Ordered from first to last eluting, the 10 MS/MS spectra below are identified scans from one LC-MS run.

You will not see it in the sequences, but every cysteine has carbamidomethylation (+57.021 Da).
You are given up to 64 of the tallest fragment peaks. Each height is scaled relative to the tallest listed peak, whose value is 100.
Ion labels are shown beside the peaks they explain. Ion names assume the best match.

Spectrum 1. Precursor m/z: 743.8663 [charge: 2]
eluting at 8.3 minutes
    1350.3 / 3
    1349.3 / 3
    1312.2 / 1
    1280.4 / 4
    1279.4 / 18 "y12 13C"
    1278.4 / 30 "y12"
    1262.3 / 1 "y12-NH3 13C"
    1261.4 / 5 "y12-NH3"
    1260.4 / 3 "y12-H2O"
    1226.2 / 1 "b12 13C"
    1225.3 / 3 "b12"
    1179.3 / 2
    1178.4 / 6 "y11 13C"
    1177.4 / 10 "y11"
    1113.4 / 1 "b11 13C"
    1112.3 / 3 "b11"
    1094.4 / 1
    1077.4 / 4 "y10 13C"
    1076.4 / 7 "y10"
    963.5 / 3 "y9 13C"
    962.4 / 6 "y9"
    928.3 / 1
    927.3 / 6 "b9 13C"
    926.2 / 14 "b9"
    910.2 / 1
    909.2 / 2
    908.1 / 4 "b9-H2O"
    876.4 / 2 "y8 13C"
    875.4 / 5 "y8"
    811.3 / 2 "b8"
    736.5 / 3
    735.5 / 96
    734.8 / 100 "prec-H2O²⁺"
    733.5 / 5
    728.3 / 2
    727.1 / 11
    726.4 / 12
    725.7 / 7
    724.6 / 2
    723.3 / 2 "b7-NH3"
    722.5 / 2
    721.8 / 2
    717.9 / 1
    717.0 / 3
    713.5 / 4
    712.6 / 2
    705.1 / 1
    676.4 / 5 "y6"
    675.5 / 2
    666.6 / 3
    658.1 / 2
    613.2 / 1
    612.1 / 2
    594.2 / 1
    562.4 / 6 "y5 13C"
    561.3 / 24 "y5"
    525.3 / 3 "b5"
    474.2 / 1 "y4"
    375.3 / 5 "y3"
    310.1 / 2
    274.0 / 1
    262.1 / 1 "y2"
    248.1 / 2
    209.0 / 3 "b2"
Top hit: HATTNSQADSVLSR
Probability: 0.99
Theoretical neutral mass: 1485.7172 Da
Precursor mass error: +0.6 ppm
Intensity explained: 60%
Observed mass: 1485.718 Da

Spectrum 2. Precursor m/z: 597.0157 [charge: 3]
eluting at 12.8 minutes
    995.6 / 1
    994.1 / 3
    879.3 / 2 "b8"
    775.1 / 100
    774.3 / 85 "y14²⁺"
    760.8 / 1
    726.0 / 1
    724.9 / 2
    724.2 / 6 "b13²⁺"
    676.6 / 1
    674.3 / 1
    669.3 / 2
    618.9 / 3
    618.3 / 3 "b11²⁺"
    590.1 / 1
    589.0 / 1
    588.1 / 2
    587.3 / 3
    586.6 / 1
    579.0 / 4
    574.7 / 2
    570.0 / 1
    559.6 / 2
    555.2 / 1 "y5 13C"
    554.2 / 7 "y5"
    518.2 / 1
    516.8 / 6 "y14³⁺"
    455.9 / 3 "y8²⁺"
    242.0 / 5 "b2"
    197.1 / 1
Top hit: IKPVAQLELKDPNAPR
Probability: 0.90
Theoretical neutral mass: 1788.0258 Da
Precursor mass error: -0.3 ppm
Intensity explained: 47%
Observed mass: 1788.025 Da

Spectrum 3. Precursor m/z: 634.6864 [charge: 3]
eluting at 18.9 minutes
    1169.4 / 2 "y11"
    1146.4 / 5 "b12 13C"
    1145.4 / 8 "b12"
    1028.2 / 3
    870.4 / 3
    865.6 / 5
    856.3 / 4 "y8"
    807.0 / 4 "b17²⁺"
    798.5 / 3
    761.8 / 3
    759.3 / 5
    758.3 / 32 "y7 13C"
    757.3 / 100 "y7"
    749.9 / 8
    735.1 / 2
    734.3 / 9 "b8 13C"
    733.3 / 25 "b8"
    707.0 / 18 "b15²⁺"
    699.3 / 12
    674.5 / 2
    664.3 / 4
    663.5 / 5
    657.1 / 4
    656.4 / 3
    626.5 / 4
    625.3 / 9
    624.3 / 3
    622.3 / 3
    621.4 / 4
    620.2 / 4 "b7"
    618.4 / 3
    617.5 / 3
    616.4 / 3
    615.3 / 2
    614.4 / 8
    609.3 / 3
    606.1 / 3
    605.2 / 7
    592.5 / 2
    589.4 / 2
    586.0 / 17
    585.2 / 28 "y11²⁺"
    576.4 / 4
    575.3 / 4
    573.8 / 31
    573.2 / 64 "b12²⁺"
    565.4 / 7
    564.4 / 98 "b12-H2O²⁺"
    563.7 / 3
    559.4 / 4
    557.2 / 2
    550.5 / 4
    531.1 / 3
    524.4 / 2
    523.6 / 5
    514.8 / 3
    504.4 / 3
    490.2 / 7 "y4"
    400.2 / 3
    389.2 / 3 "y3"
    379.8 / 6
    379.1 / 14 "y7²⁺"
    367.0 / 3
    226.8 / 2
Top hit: HAVLAAGLPESVPAVTVDR
Probability: 0.99
Theoretical neutral mass: 1901.0371 Da
Precursor mass error: +0.2 ppm
Intensity explained: 65%
Observed mass: 1901.037 Da

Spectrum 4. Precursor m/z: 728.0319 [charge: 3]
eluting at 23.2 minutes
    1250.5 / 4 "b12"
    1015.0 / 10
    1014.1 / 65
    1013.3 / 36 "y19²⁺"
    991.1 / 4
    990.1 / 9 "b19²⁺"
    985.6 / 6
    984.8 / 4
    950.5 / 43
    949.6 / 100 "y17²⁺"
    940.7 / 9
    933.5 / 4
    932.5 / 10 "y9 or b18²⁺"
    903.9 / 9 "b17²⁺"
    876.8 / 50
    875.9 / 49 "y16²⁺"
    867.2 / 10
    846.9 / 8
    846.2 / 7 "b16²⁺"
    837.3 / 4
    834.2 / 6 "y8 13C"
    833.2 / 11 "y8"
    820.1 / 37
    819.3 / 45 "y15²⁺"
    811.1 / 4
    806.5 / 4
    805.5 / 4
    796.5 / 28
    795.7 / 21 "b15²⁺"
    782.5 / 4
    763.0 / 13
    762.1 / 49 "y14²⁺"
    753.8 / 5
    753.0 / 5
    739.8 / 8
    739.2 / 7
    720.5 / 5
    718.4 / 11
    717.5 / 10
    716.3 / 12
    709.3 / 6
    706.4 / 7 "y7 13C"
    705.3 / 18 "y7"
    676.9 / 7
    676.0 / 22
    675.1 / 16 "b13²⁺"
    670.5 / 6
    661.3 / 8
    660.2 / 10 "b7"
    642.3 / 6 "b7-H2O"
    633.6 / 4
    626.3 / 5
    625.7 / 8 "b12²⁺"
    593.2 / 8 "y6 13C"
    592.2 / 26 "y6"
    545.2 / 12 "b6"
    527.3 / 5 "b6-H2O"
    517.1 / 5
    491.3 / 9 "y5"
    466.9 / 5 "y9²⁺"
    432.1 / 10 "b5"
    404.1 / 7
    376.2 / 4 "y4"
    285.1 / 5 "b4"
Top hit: GVGAFLDPNHLEVQLTDGDGK
Probability: 0.99
Theoretical neutral mass: 2181.0702 Da
Precursor mass error: +1.7 ppm
Intensity explained: 53%
Observed mass: 2181.074 Da

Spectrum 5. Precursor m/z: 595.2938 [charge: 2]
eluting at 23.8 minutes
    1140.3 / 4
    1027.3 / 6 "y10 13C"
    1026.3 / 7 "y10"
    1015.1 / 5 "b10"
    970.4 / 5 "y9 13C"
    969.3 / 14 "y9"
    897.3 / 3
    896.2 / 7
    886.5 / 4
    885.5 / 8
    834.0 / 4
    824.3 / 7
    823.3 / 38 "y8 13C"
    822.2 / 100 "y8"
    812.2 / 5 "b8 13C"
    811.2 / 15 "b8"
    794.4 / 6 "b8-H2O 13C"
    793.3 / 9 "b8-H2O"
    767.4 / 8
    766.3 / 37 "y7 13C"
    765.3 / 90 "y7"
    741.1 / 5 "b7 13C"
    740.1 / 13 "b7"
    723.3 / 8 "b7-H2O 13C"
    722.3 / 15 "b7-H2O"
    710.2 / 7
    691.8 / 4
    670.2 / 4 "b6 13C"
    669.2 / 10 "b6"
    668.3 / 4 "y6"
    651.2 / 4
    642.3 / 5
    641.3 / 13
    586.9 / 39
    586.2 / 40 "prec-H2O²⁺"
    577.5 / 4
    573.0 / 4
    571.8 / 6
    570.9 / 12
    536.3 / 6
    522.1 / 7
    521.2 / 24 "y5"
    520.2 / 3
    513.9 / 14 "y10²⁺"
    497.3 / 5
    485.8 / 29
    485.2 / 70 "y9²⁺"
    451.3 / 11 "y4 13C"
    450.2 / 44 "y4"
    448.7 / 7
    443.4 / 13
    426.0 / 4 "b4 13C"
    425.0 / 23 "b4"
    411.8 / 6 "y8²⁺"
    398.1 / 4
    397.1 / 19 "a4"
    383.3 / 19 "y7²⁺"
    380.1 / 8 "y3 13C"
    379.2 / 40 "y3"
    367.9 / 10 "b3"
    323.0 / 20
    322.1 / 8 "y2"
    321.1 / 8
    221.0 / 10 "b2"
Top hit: YGFGPFAAGFR
Probability: 0.99
Theoretical neutral mass: 1188.5716 Da
Precursor mass error: +1.2 ppm
Intensity explained: 75%
Observed mass: 1188.573 Da

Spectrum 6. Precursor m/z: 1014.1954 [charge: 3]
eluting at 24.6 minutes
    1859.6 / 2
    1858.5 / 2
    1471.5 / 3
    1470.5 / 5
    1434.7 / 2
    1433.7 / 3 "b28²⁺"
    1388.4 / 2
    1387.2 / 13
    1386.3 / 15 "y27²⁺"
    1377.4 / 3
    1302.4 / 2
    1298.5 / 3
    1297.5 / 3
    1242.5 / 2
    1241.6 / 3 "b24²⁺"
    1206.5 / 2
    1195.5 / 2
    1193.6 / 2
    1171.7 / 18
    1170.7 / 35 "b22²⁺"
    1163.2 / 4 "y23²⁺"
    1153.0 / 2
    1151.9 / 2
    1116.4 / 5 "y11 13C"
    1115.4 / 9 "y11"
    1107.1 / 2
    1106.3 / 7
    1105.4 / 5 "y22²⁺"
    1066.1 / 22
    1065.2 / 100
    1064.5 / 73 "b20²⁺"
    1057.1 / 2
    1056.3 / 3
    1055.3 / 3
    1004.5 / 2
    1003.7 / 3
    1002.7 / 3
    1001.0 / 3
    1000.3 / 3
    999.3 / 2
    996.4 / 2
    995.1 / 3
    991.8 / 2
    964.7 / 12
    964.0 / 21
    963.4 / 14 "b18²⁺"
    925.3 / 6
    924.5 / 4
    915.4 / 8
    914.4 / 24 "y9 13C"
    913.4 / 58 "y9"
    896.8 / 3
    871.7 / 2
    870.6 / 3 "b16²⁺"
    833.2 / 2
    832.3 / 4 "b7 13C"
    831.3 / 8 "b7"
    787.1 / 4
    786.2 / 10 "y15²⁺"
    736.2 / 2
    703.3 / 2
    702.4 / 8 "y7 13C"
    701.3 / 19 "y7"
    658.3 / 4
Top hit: LRPGYEDAAILAAELRADSDPDAAITGLR
Probability: 0.90
Theoretical neutral mass: 3039.5625 Da
Precursor mass error: +0.6 ppm
Intensity explained: 50%
Observed mass: 3039.564 Da

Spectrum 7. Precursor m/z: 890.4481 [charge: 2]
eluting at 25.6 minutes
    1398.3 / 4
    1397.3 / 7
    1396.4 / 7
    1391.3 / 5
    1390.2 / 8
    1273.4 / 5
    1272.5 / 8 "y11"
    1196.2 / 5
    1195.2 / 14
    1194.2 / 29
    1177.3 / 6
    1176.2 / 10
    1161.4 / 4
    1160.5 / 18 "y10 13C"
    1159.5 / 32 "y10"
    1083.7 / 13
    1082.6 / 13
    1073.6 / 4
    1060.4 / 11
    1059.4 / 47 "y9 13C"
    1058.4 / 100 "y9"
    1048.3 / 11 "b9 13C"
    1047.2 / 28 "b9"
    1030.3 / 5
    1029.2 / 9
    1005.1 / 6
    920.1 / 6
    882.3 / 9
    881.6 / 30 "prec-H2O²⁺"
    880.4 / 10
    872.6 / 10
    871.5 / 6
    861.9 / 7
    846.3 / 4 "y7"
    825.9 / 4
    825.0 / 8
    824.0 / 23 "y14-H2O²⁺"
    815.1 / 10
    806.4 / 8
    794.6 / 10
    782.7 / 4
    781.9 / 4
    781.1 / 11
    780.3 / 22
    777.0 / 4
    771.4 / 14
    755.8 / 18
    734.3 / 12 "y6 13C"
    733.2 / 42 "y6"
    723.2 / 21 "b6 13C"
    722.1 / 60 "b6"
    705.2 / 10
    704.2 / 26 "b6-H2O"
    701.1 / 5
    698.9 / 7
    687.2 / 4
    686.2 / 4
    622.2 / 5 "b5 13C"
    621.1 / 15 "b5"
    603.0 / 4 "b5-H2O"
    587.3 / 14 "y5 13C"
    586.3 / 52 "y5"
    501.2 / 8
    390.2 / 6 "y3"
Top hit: DTYQLTPDIFPVSQR
Probability: 0.99
Theoretical neutral mass: 1778.8839 Da
Precursor mass error: -1.3 ppm
Intensity explained: 60%
Observed mass: 1778.882 Da

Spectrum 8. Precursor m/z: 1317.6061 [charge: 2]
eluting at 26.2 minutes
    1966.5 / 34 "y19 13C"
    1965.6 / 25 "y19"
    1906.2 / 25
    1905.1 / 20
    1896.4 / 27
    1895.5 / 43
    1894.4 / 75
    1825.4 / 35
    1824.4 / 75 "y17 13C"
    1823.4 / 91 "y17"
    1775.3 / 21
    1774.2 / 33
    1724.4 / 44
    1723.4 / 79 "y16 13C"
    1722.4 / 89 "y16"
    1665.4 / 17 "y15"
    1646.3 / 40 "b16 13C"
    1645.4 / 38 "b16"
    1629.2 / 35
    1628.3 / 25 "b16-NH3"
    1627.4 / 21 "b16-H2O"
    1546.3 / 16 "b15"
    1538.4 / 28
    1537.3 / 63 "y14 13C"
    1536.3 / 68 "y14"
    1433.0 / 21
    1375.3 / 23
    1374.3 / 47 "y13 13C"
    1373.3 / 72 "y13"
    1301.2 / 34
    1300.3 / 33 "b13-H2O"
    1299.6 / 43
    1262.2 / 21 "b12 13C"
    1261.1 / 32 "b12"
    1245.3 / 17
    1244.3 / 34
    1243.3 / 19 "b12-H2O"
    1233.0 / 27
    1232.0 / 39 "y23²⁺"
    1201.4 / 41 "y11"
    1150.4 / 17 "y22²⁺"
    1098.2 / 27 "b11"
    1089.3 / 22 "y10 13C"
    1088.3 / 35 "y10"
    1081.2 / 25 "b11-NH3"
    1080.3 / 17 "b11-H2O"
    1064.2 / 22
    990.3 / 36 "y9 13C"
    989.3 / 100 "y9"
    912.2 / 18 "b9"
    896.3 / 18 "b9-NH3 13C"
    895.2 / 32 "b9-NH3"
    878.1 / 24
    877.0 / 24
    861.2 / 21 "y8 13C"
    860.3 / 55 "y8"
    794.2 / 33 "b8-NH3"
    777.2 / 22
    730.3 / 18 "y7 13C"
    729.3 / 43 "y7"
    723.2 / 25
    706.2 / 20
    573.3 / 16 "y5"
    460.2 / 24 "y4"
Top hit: GNYGYNAATGEYGDLVEMGVLDPTK
Probability: 0.99
Theoretical neutral mass: 2633.1955 Da
Precursor mass error: +0.8 ppm
Intensity explained: 68%
Observed mass: 2633.198 Da

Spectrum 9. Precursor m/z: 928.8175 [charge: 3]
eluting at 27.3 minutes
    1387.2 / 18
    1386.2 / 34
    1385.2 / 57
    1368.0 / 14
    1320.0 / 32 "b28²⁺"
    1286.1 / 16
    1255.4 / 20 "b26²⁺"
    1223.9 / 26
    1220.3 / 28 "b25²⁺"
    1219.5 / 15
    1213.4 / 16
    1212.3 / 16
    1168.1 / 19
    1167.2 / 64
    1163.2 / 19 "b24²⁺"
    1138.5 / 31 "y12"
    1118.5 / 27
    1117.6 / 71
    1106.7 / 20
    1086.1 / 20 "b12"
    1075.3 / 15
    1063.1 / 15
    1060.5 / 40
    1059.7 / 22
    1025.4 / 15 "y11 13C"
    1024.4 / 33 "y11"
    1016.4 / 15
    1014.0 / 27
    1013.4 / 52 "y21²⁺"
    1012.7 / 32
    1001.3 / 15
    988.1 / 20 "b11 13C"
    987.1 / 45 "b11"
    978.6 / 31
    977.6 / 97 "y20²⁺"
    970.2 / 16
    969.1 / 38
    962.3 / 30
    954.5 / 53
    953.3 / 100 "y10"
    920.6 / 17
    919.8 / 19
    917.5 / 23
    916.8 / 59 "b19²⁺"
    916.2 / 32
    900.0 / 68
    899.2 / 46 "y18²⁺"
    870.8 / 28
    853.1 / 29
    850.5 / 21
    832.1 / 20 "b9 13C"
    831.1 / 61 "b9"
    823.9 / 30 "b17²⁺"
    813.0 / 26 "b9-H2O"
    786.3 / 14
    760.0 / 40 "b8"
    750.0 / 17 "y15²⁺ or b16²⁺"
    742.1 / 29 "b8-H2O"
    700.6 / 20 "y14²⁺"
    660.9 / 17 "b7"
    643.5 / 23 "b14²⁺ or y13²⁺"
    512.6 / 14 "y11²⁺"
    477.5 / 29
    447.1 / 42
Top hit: AACAEASVAGVVEAVNFNAPAQVVIAGAK
Probability: 0.90
Theoretical neutral mass: 2783.4276 Da
Precursor mass error: +1.1 ppm
Intensity explained: 46%
Observed mass: 2783.431 Da

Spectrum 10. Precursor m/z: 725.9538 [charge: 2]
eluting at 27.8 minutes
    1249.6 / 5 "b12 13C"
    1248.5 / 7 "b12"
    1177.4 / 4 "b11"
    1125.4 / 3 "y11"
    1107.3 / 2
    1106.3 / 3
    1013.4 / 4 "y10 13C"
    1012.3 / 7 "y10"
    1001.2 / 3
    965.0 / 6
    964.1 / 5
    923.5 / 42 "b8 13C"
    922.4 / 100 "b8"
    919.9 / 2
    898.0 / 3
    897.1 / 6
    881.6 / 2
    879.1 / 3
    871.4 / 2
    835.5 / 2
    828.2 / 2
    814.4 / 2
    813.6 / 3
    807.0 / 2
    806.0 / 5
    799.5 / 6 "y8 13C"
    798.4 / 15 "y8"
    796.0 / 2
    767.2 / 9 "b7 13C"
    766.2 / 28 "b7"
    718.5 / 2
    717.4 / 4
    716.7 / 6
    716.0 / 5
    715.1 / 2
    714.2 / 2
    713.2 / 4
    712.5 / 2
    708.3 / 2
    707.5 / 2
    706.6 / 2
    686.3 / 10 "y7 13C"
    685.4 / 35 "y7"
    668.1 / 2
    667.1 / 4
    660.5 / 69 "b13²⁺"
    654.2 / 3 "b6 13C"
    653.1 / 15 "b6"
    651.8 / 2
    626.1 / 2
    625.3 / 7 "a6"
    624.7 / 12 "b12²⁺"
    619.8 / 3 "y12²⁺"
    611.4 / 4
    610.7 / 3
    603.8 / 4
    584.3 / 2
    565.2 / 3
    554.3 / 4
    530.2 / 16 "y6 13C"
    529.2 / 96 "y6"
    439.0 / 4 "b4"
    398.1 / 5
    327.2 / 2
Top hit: VLLIDVIRPSAAAL
Probability: 0.99
Theoretical neutral mass: 1449.8919 Da
Precursor mass error: +0.8 ppm
Intensity explained: 80%
Observed mass: 1449.893 Da

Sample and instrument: Microbial isolates from water of two industrial radionuclide storage pools were cultured and identified by tandem mass spectrometry proteotyping (phylopeptidomics). Each isolate proteome was analysed to determine its taxonomy, with no experimental comparison between conditions. Digest: trypsin. Which instrument? LTQ Orbitrap. Expect fragment mass errors of up to 0.5 m/z.